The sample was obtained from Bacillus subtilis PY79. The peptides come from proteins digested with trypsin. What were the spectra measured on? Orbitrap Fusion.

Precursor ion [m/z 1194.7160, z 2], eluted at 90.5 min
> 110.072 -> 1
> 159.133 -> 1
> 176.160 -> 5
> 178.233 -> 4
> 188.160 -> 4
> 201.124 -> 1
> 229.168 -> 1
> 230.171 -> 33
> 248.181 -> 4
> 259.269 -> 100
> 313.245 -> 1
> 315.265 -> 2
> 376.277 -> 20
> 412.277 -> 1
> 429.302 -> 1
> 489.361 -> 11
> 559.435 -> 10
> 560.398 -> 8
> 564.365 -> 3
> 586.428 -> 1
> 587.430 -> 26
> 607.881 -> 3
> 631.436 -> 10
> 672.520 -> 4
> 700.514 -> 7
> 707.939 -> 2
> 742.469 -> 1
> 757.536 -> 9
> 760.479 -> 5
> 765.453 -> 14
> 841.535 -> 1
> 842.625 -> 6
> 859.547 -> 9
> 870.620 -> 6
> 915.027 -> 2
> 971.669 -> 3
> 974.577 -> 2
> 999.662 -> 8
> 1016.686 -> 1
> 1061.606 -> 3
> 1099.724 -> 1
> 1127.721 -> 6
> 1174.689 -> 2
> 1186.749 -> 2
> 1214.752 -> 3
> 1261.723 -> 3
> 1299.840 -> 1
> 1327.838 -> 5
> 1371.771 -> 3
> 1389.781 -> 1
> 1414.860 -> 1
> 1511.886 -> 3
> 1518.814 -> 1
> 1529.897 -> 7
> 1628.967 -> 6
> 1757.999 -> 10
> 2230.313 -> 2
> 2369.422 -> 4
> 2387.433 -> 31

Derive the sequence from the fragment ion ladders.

The precursor, m/z 1194.7160 with charge state 2+, has neutral mass 2387.417 Da.

Stepping through the y ions from the C-terminus, beginning from water plus a proton (19.018):
y1 376.277: +357.259 = K(+229.16)
y2 489.361: +113.084 = L/I
y3 560.398: +71.037 = A
y4 631.436: +71.038 = A
y5 760.479: +129.043 = E
y6 859.547: +99.068 = V
y7 974.577: +115.030 = D
y8 1061.606: +87.029 = S
y9 1174.689: +113.083 = L/I
y10 1261.723: +87.034 = S
y11 1389.781: +128.058 = Q
y12 1518.814: +129.033 = E
Spacing between the final y ion and MH+: 869.61 = a gap (residues unknown)

Reading the b ions from the N-terminus, with a proton (1.007) as the start:
b1 587.430: +586.423 = K(+229.16) with the terminal +229.16
b2 700.514: +113.084 = L/I
b3 757.536: +57.022 = G
b4 870.620: +113.084 = L/I
b5 999.662: +129.042 = E
b6 1127.721: +128.059 = Q
b7 1214.752: +87.031 = S
b8 1327.838: +113.086 = L/I
b9 1414.860: +87.022 = S
b10 1529.897: +115.037 = D
b11 1628.967: +99.070 = V
b12 1757.999: +129.032 = E

The spectrum matches (+229.16)-K(+229.16)IGIEQSLSDVEAALK(+229.16), whose calculated mass is 2387.424 Da. These steps cannot tell L from I.

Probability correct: 99%
Labelled peaks: {"201.124": "internal SL", "230.171": "tag ion", "376.277": "y1", "489.361": "y2", "559.435": "a1", "560.398": "y3", "587.430": "b1", "631.436": "y4", "672.520": "a2", "700.514": "b2", "707.939": "b9++", "742.469": "y5-H2O", "757.536": "b3", "760.479": "y5", "765.453": "b10++", "841.535": "y6-H2O", "842.625": "a4", "859.547": "y6", "870.620": "b4", "915.027": "b13++", "971.669": "a5", "974.577": "y7", "999.662": "b5", "1061.606": "y8", "1099.724": "a6", "1127.721": "b6", "1174.689": "y9", "1214.752": "b7", "1261.723": "y10", "1299.840": "a8", "1327.838": "b8", "1371.771": "y11-H2O", "1389.781": "y11", "1414.860": "b9", "1511.886": "b10-H2O", "1518.814": "y12", "1529.897": "b10", "1628.967": "b11", "1757.999": "b12"}